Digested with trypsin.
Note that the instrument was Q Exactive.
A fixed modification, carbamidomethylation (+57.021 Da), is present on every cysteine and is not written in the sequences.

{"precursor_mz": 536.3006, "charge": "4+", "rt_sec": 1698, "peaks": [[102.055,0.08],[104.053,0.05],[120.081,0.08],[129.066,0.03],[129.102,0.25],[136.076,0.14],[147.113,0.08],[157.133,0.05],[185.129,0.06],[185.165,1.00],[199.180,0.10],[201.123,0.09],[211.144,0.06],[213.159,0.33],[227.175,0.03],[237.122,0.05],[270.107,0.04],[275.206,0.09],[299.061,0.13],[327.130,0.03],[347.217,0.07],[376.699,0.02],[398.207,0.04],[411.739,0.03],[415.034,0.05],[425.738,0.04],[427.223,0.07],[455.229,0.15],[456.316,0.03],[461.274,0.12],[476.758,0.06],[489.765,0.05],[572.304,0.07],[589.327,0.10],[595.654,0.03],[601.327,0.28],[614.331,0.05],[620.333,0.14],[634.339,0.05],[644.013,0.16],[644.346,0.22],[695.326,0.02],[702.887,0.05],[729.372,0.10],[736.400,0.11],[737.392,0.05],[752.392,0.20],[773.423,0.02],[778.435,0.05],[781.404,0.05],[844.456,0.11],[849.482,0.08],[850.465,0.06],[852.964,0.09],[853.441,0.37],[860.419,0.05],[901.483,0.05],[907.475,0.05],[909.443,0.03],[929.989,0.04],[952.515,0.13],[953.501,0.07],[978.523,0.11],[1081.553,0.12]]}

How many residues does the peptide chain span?
It has 20 residues.

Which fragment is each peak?
147.113 y1 +K | 275.206 y2 +K | 461.274 y4 +GE | 589.327 y5 +Q | 752.392 y6 +Y | 376.699 y6^2 | 853.441 y7 +T | 427.223 y7^2 | 952.515 y8 +V | 476.758 y8^2 | 1081.553 y9 +E | 702.887 y12^2 +PLI | 852.964 y15^2 +GDK | 901.483 y16^2 +P | 601.327 y16^3 | 929.989 y17^2 +G | 620.333 y17^3 | 644.013 y18^3 +A | 213.159 b2 +VI | 129.102 y1-H2O | 572.304 y5-NH3 | 844.456 y15-NH3^2 | 185.165 a2 | 129.066 int AG | 157.133 int IA-CO | 185.129 int IA | 199.180 int LI-CO | 201.123 int VT | 211.144 int PL | 227.175 int LI | 270.107 int PGD | 327.130 int GPGD | 102.055 Imm-E | 136.076 Imm-Y | 644.346 y18^3 isotope

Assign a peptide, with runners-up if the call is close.
VIAGPGDKPLIEVTYQGEKK (prob. 99%)

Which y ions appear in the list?
y1, y2, y4, y5, y6, y7, y8, y9, y12, y15, y16, y17 and y18.

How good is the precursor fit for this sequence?
By calculation the m/z is 536.3006, which means an error of 0.0 ppm.